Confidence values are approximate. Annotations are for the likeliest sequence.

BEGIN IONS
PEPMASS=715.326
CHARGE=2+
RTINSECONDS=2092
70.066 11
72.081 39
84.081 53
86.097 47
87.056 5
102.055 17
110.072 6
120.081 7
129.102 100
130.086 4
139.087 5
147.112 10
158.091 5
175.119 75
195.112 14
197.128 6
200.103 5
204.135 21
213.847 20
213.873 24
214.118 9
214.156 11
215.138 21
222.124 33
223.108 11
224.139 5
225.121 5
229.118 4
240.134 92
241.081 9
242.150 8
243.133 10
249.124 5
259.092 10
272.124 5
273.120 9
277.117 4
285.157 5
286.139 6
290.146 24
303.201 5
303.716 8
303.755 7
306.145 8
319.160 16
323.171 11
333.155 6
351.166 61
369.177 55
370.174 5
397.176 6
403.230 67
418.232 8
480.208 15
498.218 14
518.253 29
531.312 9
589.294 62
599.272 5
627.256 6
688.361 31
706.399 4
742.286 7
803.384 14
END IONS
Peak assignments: {"y1": 175.119, "y2": 290.146, "y3": 403.230, "y4": 518.253, "y5": 589.294, "y6": 688.361, "y7": 803.384, "b2": 240.134, "b3": 369.177, "b4": 498.218, "b5": 627.256, "b6": 742.286, "y1-NH3": 158.091, "y2-NH3": 273.120, "b2-H2O": 222.124, "b2-NH3": 223.108, "b3-H2O": 351.166, "b4-H2O": 480.208, "int. DI": 229.118, "int. EE-H2O": 241.081, "int. EE": 259.092, "int. DVA": 286.139, "imm. V": 72.081, "imm. K-NH3": 84.081, "imm. L/I": 86.097, "imm. E": 102.055}
Proposed sequence: [-17.0265]-QKEEEDVADIDR
Match confidence: confident, 99%
Modified residues: cyclisation to pyroglutamate on the N-terminus | Formula: C58H92N16O26 | Monoisotopic mass: 1428.6369 Da | Share of listed intensity explained: 65% | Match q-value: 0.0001 | Protein's organism: Fructobacillus tropaeoli | Observed mass: 1428.637 Da

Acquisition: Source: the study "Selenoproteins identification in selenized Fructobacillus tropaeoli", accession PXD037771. Source species: Fructobacillus tropaeoli. The study examines how the lactic acid bacterium Fructobacillus tropaeoli CRL 2034 makes selenoproteins. Cells were grown with 0 or 5 ppm selenium, and their cell-free extracts were separated by size-exclusion chromatography with selenium detection by ICP-MS. The main selenium peak was then digested and analysed by shotgun proteomics. Experimental condition: strain: CRL 2034; material: cell-free extract; medium: MRSf; time: 24 h growth; extract: size-exclusion chromatography selenium peak fraction, trypsin digest. Proteins were cut into peptides with trypsin. Setup: Q Exactive HF, HCD.